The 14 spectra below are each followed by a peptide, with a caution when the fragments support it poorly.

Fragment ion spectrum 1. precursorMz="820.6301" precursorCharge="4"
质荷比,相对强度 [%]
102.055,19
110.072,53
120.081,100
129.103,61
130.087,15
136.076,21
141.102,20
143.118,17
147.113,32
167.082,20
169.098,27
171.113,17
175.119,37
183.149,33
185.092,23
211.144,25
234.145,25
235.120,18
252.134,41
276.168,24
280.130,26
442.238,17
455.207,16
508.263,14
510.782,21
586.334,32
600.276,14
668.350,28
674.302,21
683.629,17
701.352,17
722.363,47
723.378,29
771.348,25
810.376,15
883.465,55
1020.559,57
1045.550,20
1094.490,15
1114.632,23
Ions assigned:
| m/z | ion |
|---|---|
| 147.113 | y1 |
| 234.145 | y2 |
| 1020.559 | y10 |
| 510.782 | y10^2 |
| 129.103 | y1-H2O |
| 130.087 | y1-NH3 |
| 280.130 | b3-H3PO4 |
| 110.072 | imm. H |
| 120.081 | imm. F |
| 136.076 | imm. Y |
Best candidate: [Acetyl]-AS[Phospho]PPHNSYSFPGGARS[Phospho]PPHLPSLTTSSLSK
Conf.: 0.35
Other contenders: [Acetyl]-AS[Phospho]PPHNSYS[Phospho]FPGGARSPPHLPSLTTSSLSK (0.10); [Acetyl]-AS[Phospho]PPHNS[Phospho]YSFPGGARSPPHLPSLTTSSLSK (0.05)

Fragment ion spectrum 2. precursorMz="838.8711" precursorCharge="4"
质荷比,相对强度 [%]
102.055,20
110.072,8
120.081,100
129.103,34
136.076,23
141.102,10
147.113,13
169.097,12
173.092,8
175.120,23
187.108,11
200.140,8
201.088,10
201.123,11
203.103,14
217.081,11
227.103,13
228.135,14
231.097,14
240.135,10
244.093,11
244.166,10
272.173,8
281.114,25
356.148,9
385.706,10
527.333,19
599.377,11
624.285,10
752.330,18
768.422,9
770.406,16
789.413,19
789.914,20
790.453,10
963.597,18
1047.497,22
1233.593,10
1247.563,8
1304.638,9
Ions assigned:
| m/z | ion |
|---|---|
| 147.113 | y1 |
| 1047.497 | y10 |
| 1233.593 | y12 |
| 1304.638 | y13 |
| 231.097 | b2 |
| 129.103 | y1-H2O |
| 203.103 | a2 |
| 102.055 | imm. E |
| 110.072 | imm. H |
Best candidate: TEPHSGNVS[Phospho]EAGDLASTTDVASVGAADDDKEVK
Conf.: 0.20
Other contenders: TEPHS[Phospho]GNVSEAGDLASTTDVASVGAADDDKEVK (0.15); TEPHSGNVSEAGDLAS[Phospho]TTDVASVGAADDDKEVK (0.10); TEPHSGNVSEAGDLASTT[Phospho]DVASVGAADDDKEVK (0.05)

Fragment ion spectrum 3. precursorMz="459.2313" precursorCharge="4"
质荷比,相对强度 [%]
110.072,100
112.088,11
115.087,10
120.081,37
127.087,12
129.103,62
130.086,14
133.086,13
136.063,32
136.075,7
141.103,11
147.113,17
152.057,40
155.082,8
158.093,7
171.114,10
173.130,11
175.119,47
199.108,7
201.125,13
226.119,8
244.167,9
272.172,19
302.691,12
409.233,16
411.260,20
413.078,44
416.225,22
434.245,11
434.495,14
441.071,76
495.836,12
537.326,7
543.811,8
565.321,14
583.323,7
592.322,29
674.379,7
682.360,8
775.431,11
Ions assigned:
| m/z | ion |
|---|---|
| 175.119 | y1 |
| 272.172 | y2 |
| 409.233 | y3 |
| 537.326 | y4 |
| 674.379 | y5 |
| 775.431 | y6 |
| 543.811 | y9^2 |
| 158.093 | y1-NH3 |
| 201.125 | a2 |
| 110.072 | imm. H |
| 112.088 | imm. R-NH3 |
Best candidate: IDGPT[Phospho]PSPTITHKHPR
Conf.: 0.50
Other contenders: IDGPTPS[Phospho]PTITHKHPR (0.40)
Species: Neurospora crassa

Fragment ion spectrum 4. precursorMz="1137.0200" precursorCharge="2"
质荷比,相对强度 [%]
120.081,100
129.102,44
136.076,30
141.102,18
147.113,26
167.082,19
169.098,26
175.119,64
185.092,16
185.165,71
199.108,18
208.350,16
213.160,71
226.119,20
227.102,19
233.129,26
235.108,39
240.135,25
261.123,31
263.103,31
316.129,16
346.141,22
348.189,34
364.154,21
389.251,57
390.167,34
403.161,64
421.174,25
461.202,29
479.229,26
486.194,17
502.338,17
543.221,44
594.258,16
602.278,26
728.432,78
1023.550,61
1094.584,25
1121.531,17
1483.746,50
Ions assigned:
| m/z | ion |
|---|---|
| 175.119 | y1 |
| 389.251 | y3 |
| 502.338 | y4 |
| 728.432 | y6 |
| 1121.531 | y9 |
| 263.103 | b2 |
| 364.154 | b3 |
| 421.174 | b4 |
| 1023.550 | y9-H3PO4 |
| 1094.584 | y10-H3PO4 |
| 1483.746 | y13-H3PO4 |
| 346.141 | b3-H2O |
| 403.161 | b4-H2O |
| 235.108 | a2 |
| 141.102 | int(AP-CO) |
| 169.098 | int(AP) |
| 199.108 | int(PE-CO) |
| 227.102 | int(PE) |
| 233.129 | int(PY-CO) |
| 261.123 | int(PY) |
| 390.167 | int(PYE) |
| 461.202 | int(APYE) |
| 120.081 | imm. F |
| 136.076 | imm. Y |
Best candidate: DFTGISAPYEAPES[Phospho]PEITIR
Conf.: 0.99
Mass error: -2.0 ppm | Intensity explained: 65% | Species: Neurospora crassa | Order not fixed by the main ion series: D1-F2, I5-A11, P12-S14, P15-E16, T18-I19

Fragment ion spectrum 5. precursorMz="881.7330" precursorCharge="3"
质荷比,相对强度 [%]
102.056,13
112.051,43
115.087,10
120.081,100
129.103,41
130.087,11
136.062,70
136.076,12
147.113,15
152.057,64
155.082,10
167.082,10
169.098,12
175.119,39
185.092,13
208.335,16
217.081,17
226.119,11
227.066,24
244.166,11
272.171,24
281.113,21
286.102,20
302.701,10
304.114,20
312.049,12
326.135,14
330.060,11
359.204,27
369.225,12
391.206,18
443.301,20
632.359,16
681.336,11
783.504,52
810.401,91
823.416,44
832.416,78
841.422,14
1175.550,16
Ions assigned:
| m/z | ion |
|---|---|
| 147.113 | y1 |
| 443.301 | y4 |
| 217.081 | b2 |
| 304.114 | b3 |
| 129.103 | y1-H2O |
| 130.087 | y1-NH3 |
| 286.102 | b3-H2O |
| 823.416 | b8-NH3 |
| 102.056 | imm. E |
Best candidate: TDSLPTPKDEPSLEEAQT[Phospho]T[Phospho]PAKK
Conf.: 0.20
Other contenders: TDSLPTPKDEPS[Phospho]LEEAQTT[Phospho]PAKK (0.15); TDSLPT[Phospho]PKDEPSLEEAQTT[Phospho]PAKK (0.10); TDSLPTPKDEPS[Phospho]LEEAQT[Phospho]TPAKK (0.05)

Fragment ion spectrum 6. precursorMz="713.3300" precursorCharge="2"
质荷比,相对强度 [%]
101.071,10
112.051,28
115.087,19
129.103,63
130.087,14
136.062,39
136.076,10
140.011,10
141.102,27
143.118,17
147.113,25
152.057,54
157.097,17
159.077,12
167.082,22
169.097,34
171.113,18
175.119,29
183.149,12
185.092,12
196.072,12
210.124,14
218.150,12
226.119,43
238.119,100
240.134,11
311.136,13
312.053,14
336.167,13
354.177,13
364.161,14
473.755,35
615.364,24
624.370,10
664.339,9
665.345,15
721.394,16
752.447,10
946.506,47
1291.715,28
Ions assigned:
| m/z | ion |
|---|---|
| 147.113 | y1 |
| 218.150 | y2 |
| 721.394 | y7 |
| 946.506 | y9 |
| 473.755 | y9^2 |
| 129.103 | y1-H2O |
| 130.087 | y1-NH3 |
| 311.136 | b4-H3PO4 |
| 664.339 | parent-H3PO4^2 |
| 101.071 | imm. Q |
Best candidate: GSS[Phospho]PAPQSTLMAAK
Conf.: 0.85
Other contenders: GS[Phospho]SPAPQSTLMAAK (0.05)
Mass error: +5.9 ppm | Intensity explained: 26% | Species: Neurospora crassa | Order not fixed by the main ion series: G1-A5, P6-Q7, S8-A12

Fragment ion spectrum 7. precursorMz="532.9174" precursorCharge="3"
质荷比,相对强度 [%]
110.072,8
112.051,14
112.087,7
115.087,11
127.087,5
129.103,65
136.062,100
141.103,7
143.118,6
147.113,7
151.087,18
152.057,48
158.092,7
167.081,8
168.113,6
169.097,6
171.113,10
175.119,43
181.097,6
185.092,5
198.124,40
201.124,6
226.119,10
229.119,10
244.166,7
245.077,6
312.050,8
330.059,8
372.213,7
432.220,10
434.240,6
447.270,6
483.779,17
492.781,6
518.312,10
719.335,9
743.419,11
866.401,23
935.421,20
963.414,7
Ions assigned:
| m/z | ion |
|---|---|
| 175.119 | y1 |
| 447.270 | y4 |
| 518.312 | y5 |
| 743.419 | y7 |
| 372.213 | y7^2 |
| 158.092 | y1-NH3 |
| 167.081 | b2-H3PO4 |
| 112.087 | imm. R-NH3 |
Best candidate: S[Phospho]PSLNSSTPQASGKR
Conf.: 0.50
Other contenders: SPS[Phospho]LNSSTPQASGKR (0.15); SPSLNSST[Phospho]PQASGKR (0.10); SPSLNS[Phospho]STPQASGKR (0.05)
Species: Neurospora crassa

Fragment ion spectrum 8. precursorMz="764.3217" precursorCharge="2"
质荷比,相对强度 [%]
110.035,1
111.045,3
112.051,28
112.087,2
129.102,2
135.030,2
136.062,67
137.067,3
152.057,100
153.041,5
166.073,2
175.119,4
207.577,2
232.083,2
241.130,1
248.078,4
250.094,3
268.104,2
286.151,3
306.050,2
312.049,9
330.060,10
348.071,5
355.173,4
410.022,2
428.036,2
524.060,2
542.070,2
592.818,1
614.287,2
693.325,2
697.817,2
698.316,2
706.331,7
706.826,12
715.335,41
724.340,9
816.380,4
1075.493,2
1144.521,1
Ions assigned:
| m/z | ion |
|---|---|
| 175.119 | y1 |
| 816.380 | y8 |
| 1075.493 | y11 |
| 286.151 | b2 |
| 1144.521 | y12-H3PO4 |
| 355.173 | b3-H3PO4 |
| 614.287 | b6-H3PO4 |
| 715.335 | parent-H3PO4^2 |
| 112.087 | imm. R-NH3 |
Best candidate: RES[Phospho]TSAPMAGGNNR
Conf.: 0.85
Mass error: -0.6 ppm | Intensity explained: 18% | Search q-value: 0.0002 | Species: Neurospora crassa | Order not fixed by the main ion series: R1-E2, T4-A6, P7-N13

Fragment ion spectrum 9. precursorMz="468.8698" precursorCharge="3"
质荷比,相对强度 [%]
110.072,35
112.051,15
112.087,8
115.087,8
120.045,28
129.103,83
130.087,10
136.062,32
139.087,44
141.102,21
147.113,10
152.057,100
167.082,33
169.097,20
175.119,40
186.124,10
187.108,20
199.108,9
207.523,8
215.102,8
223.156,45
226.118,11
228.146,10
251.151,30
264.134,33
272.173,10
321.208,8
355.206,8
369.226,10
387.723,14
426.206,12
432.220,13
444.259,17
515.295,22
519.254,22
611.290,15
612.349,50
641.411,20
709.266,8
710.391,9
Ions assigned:
| m/z | ion |
|---|---|
| 175.119 | y1 |
| 228.146 | b2 |
| 709.266 | b6 |
| 432.220 | y4-CH4SO |
| 519.254 | y5-CH4SO |
| 426.206 | b4-H3PO4 |
| 611.290 | b6-H3PO4 |
| 112.087 | imm. R-NH3 |
Best candidate: RAS[Phospho]EANISSSM[Oxidation]R
Conf.: 0.90
Mass error: +0.8 ppm | Intensity explained: 14% | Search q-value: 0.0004 | Species: Neurospora crassa | Order not fixed by the main ion series: R1-A2, S3-N6, I7-M11

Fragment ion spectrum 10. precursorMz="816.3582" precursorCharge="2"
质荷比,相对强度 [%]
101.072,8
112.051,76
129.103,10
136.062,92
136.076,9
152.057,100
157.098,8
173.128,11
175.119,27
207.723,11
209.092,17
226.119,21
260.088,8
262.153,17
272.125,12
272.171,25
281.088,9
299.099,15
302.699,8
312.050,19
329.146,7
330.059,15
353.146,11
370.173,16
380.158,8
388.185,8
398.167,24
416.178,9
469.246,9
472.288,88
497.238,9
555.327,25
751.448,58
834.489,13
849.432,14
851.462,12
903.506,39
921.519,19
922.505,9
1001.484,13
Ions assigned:
| m/z | ion |
|---|---|
| 175.119 | y1 |
| 262.153 | y2 |
| 472.288 | y4 |
| 849.432 | y7 |
| 157.098 | b2 |
| 272.125 | b3 |
| 329.146 | b4 |
| 416.178 | b5 |
| 555.327 | y5-H3PO4 |
| 751.448 | y7-H3PO4 |
| 398.167 | b5-H2O |
| 497.238 | b6-H2O |
| 129.103 | a2 |
| 388.185 | a5 |
| 260.088 | int(DGS) |
Best candidate: VGDGSVST[Phospho]PVT[Phospho]PISR
Conf.: 0.55
Other contenders: VGDGSVS[Phospho]TPVT[Phospho]PISR (0.40); VGDGS[Phospho]VSTPVT[Phospho]PISR (0.05)
Species: Neurospora crassa

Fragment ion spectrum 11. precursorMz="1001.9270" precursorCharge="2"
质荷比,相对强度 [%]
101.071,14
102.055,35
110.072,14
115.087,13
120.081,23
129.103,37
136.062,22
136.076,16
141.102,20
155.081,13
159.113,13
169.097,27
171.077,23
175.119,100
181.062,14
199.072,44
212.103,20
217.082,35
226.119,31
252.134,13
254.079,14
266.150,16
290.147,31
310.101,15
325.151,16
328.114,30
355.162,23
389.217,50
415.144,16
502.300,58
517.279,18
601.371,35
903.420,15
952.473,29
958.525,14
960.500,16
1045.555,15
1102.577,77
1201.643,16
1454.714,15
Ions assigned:
| m/z | ion |
|---|---|
| 175.119 | y1 |
| 290.147 | y2 |
| 389.217 | y3 |
| 502.300 | y4 |
| 601.371 | y5 |
| 958.525 | y8 |
| 1045.555 | y9 |
| 1102.577 | y10 |
| 1201.643 | y11 |
| 217.082 | b2 |
| 199.072 | b2-H2O |
| 328.114 | b3-H2O |
| 415.144 | b4-H2O |
| 102.055 | a1 |
Best candidate: ESESSS[Phospho]DVGSDEIVIVDR
Conf.: 0.50
Other contenders: ESESS[Phospho]SDVGSDEIVIVDR (0.35); ESES[Phospho]SSDVGSDEIVIVDR (0.15)
Species: Neurospora crassa

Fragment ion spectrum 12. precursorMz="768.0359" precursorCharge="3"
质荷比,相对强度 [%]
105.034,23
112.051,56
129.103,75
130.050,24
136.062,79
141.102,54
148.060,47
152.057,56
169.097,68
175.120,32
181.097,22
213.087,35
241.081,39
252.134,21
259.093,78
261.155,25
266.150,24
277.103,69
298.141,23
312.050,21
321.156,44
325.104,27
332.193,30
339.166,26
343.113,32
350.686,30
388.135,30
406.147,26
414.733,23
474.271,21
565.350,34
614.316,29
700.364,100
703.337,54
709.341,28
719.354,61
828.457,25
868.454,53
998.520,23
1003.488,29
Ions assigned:
| m/z | ion |
|---|---|
| 261.155 | y3 |
| 332.193 | y4 |
| 474.271 | y6 |
| 700.364 | y8 |
| 350.686 | y8^2 |
| 868.454 | y10 |
| 614.316 | b6 |
| 998.520 | b10 |
| 129.103 | y1-H2O |
Best candidate: KAETPSPVSTPAST[Phospho]PAPEAAAGGK
Conf.: 0.50
Other contenders: KAETPSPVSTPAS[Phospho]TPAPEAAAGGK (0.25); KAETPSPVST[Phospho]PASTPAPEAAAGGK (0.05)
Species: Neurospora crassa

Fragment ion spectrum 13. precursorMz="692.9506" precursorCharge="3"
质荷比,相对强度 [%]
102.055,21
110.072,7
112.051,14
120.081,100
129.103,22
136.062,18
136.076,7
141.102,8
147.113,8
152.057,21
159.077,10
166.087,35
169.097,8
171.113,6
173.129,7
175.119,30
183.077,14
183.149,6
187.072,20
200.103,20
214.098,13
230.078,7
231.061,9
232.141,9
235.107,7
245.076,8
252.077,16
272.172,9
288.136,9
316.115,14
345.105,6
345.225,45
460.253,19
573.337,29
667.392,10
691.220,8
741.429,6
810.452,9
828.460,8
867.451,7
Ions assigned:
| m/z | ion |
|---|---|
| 175.119 | y1 |
| 345.225 | y3 |
| 460.253 | y4 |
| 573.337 | y5 |
| 200.103 | b2 |
| 741.429 | y7-H3PO4 |
| 828.460 | y8-H3PO4 |
| 183.077 | b2-NH3 |
| 171.113 | int(GL) |
| 230.078 | int(ND) |
| 231.061 | int(DD) |
| 245.076 | int(DE) |
| 345.105 | int(NDD) |
| 102.055 | imm. E |
| 120.081 | imm. F |
Best candidate: AQNDDFDDETSS[Phospho]VIDGLR
Conf.: 0.80
Other contenders: AQNDDFDDETS[Phospho]SVIDGLR (0.10)
Species: Neurospora crassa

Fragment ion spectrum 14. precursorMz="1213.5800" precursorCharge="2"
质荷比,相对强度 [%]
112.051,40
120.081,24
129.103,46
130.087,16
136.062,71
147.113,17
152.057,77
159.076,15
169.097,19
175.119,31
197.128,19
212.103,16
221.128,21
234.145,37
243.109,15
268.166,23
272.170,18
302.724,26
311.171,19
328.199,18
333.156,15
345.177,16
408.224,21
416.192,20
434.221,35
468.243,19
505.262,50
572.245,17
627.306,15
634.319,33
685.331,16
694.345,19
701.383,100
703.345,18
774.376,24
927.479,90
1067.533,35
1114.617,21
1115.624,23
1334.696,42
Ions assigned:
| m/z | ion |
|---|---|
| 147.113 | y1 |
| 234.145 | y2 |
| 434.221 | y4 |
| 505.262 | y5 |
| 701.383 | y7 |
| 927.479 | y9 |
| 129.103 | y1-H2O |
| 130.087 | y1-NH3 |
| 345.177 | y3-H2O |
| 1067.533 | y11-H3PO4 |
| 1334.696 | y14-H3PO4 |
| 416.192 | b5-H2O |
| 703.345 | b8-H2O |
| 774.376 | b9-H2O |
| 221.128 | a2 |
| 159.076 | int(AS) |
| 169.097 | int(PA) |
| 197.128 | int(PV) |
| 268.166 | int(PAV) |
| 333.156 | int(FGGA) |
| 468.243 | int(PVAAE) |
| 120.081 | imm. F |
Best candidate: TFGGASSLATTPAVGT[Phospho]PEPVAAESK
Conf.: 0.90
Mass error: +1.7 ppm | Intensity explained: 59% | Species: Neurospora crassa | Order not fixed by the main ion series: T1-T16, P17-E18, P19-V20, A22-E23

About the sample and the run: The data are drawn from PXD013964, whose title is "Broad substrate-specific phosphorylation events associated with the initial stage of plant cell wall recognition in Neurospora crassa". This one is from Neurospora crassa. Proteins were digested with trypsin. For these measurements the instrument was Q Exactive.